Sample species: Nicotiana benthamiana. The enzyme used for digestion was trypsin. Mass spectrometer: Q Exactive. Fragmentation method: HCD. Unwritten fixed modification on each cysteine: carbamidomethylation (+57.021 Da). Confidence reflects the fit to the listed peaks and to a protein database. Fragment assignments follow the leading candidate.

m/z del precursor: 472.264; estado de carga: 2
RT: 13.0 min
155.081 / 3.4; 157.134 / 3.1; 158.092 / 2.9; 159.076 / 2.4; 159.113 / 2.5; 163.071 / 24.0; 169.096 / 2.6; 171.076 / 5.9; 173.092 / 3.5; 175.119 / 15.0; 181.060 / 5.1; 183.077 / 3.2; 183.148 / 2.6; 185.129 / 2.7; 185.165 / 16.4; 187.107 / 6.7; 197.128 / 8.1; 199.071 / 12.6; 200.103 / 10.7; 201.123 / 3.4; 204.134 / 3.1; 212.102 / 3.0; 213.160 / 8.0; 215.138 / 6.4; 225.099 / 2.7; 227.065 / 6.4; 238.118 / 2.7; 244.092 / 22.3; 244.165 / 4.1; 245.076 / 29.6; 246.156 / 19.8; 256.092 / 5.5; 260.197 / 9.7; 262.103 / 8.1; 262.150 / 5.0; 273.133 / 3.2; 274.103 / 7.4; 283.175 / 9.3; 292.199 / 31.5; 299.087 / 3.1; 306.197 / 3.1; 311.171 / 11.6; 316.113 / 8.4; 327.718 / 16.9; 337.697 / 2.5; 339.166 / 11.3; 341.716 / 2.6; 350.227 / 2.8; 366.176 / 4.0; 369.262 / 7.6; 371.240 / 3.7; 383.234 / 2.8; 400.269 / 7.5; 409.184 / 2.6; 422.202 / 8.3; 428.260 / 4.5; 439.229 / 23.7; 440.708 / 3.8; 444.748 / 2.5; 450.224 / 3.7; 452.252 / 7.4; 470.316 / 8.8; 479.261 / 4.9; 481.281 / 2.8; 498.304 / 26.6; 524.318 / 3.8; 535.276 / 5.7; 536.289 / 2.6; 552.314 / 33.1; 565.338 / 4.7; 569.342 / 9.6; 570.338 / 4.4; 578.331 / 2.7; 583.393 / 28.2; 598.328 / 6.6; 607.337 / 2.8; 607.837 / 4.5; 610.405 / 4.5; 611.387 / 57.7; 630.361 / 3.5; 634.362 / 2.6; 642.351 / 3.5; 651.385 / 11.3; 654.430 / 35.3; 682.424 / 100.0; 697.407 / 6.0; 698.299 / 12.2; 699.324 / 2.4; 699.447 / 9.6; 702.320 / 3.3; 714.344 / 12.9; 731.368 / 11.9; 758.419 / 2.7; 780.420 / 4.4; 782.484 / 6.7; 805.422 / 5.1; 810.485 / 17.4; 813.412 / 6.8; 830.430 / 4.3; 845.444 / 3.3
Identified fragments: y2 = 262.103, y6 = 731.368, y7 = 830.430, b2 = 213.160, b3 = 369.262, b4 = 498.304, b5 = 611.387, b5 2+ = 306.197, b6 = 682.424, b6 2+ = 341.716, b7 = 810.485, y2-H2O = 244.092, y2-NH3 = 245.076, y3-NH3 = 316.113, y6-NH3 = 714.344, y7-NH3 = 813.412, b4-NH3 = 481.281, a2 = 185.165, a5 = 583.393, a6 = 654.430, a7 = 782.484
Proposed peptides: {"LVREIAQD": "99%"}
Formula: C40H70N12O14
Monoisotopic mass: 942.5134 Da
Share of listed intensity explained: 44%
Observed mass: 942.513 Da
Residues whose order the peaks leave open: none